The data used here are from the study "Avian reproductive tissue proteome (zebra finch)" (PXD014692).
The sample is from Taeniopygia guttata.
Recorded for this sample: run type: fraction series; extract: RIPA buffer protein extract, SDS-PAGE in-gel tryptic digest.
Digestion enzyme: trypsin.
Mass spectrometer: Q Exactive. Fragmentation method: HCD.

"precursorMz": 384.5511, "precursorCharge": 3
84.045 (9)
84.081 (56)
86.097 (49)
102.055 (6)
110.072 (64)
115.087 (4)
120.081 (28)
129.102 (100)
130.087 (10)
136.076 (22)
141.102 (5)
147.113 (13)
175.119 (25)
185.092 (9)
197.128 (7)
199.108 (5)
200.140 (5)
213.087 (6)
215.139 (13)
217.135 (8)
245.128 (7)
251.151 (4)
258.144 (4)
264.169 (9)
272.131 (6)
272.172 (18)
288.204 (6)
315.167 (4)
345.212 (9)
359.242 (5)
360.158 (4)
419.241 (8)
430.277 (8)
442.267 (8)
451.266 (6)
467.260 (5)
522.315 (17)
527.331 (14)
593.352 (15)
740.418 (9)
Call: AKDPFAHLPR
ID confidence: 90%
Not ruled out: -
PTMs: none; Calculated monoisotopic mass: 1150.6247 Da; Precursor mass error: +5.8 ppm; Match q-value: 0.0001; Measured neutral mass: 1150.631 Da; Stretches of unproven order: A1-K2, H7-L8
Assignments: [(110.072, "imm. H"), (84.081, "imm. K-NH3"), (86.097, "imm. L/I"), (120.081, "imm. F"), (175.119, "y1"), (272.172, "y2"), (522.315, "y4"), (593.352, "y5"), (740.418, "y6"), (419.241, "y7(2+)"), (200.140, "b2"), (315.167, "b3"), (360.158, "int DPF")]